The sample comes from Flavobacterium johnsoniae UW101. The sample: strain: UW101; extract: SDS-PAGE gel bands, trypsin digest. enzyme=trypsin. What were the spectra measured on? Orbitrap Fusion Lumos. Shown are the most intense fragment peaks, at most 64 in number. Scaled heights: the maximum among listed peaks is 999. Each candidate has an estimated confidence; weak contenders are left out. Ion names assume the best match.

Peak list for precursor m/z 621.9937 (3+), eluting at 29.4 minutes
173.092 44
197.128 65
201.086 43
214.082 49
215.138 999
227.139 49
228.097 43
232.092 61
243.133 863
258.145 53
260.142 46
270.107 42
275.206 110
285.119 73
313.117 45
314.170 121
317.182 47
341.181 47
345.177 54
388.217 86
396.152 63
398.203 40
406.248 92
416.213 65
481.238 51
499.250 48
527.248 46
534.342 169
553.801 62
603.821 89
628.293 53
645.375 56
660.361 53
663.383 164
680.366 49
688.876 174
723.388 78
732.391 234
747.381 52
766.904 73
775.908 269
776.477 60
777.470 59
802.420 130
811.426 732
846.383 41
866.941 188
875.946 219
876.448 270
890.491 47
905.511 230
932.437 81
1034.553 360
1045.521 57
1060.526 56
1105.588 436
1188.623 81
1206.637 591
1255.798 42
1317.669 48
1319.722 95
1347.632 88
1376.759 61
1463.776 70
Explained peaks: 275.206 (y2 +KK); 406.248 (y3 +M); 534.342 (y4 +K); 663.383 (y5 +E); 905.511 (y7 +EI); 1034.553 (y8 +E); 1105.588 (y9 +A); 1206.637 (y10 +T); 603.821 (y10 2+); 1319.722 (y11 +L); 660.361 (y11 2+); 688.876 (y12 2+ +G); 1463.776 (y13 +S); 732.391 (y13 2+); 775.908 (y14 2+ +S); 811.426 (y15 2+ +A); 875.946 (y16 2+ +E); 243.133 (b2 +IE); 314.170 (b3 +A); 645.375 (y5-H2O); 1188.623 (y10-H2O); 680.366 (y12-NH3 2+); 723.388 (y13-H2O 2+); 766.904 (y14-H2O 2+); 802.420 (y15-H2O 2+); 866.941 (y16-H2O 2+); 527.248 (b6-H2O); 215.138 (a2); 173.092 (TA internal); 201.086 (EA internal); 214.082 (SSG-H2O internal); 232.092 (SSG internal); 258.145 (EK internal); 260.142 (KM internal); 345.177 (SSGL internal); 876.448 (y16 2+ iso1)
Proposed sequence: IEASSGLTAEEIEKMKK
Certainty: high, 99%
Modifications: none; Formula: C79H138N20O29S; Theoretical neutral mass: 1862.9659 Da; Precursor mass error: -3.6 ppm; Matched intensity: 82%; From protein: Chaperone protein DnaK (dnaK, A5FGL1); Position in protein: 495-511; Species: Flavobacterium johnsoniae; Stretches of unproven order: E11-I12